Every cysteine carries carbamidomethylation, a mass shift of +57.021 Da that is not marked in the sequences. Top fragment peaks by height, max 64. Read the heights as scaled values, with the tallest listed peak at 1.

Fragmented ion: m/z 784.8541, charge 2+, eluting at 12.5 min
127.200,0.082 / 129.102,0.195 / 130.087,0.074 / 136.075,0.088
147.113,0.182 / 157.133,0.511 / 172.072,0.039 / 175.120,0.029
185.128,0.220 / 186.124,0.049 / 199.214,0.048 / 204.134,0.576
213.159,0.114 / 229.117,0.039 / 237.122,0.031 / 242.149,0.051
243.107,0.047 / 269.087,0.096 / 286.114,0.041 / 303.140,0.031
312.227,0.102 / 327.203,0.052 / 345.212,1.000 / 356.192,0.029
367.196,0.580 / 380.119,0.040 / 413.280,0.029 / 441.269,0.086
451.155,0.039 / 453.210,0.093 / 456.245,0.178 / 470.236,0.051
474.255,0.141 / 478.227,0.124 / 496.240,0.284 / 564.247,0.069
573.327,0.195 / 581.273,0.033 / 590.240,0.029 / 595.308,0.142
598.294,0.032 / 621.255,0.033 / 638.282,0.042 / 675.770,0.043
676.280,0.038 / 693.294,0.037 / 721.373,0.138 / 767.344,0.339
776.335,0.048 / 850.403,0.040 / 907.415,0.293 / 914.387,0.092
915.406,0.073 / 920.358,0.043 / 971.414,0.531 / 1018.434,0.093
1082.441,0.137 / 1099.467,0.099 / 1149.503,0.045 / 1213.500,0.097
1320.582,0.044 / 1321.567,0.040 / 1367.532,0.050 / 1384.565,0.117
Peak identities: 129.102 -> y1-H2O, 130.087 -> y1-NH3, 136.075 -> Y immonium, 147.113 -> y1, 157.133 -> a2, 172.072 -> int. GN, 185.128 -> b2, 186.124 -> y2-H2O, 204.134 -> y2, 229.117 -> int. VE, 242.149 -> b3, 243.107 -> int. NQ, 286.114 -> int. GNN, 356.192 -> b4, 367.196 -> y3, 453.210 -> b5-NH3, 470.236 -> b5, 478.227 -> y4-H2O, 496.240 -> y4, 581.273 -> b6-NH3, 595.308 -> y5, 598.294 -> b6, 638.282 -> b7-NH3, 776.335 -> prec-NH3^2+, 907.415 -> y9-CH4SO, 914.387 -> y8, 971.414 -> y9, 1082.441 -> y10-NH3, 1099.467 -> y10, 1213.500 -> y11, 1320.582 -> y13-CH4SO, 1384.565 -> y13
Assignment: AIGNNQGM[+15.9949]GDVEYGK
Reliability: firm, 99%
Mods: oxidation on M8; Chemical formula: C64H101N19O25S; Monoisotopic mass: 1567.6937 Da; Precursor mass error: -0.0 ppm; Explained intensity: 59%; Neutral mass: 1567.694 Da; Residues the ladder does not order: A1-I2, M8-D10

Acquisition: The protease used was trypsin. The experiment used HCD for fragmentation.